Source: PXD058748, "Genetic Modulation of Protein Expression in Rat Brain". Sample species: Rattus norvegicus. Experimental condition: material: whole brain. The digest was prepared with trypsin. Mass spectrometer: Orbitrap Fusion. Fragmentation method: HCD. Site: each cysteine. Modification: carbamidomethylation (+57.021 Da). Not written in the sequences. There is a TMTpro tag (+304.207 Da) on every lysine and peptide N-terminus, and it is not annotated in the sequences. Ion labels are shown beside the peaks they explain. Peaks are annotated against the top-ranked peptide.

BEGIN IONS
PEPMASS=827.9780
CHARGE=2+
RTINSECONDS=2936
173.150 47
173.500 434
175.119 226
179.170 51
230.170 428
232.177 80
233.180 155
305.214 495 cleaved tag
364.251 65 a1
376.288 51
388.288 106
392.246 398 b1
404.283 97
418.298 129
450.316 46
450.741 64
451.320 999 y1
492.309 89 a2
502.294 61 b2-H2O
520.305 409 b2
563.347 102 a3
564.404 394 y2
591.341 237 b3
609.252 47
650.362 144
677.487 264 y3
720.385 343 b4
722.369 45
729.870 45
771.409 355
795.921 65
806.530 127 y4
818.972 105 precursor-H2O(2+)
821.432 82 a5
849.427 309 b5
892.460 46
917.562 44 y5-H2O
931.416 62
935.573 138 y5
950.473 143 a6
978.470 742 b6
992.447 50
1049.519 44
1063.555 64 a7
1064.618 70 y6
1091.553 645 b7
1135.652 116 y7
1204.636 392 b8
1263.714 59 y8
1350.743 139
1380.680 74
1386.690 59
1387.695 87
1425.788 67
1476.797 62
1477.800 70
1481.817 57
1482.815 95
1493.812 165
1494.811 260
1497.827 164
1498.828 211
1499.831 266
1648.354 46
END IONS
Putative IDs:
1. SQAEEELIK (0.99)
PTMs: only the fixed ones
Molecular formula: C60[13C]14H125N13[15N]4O24
Mass error: -1.2 ppm
Matched intensity: 60%
Backbone bonds with an ion: 8 of 8
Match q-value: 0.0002
Protein's organism: Rattus norvegicus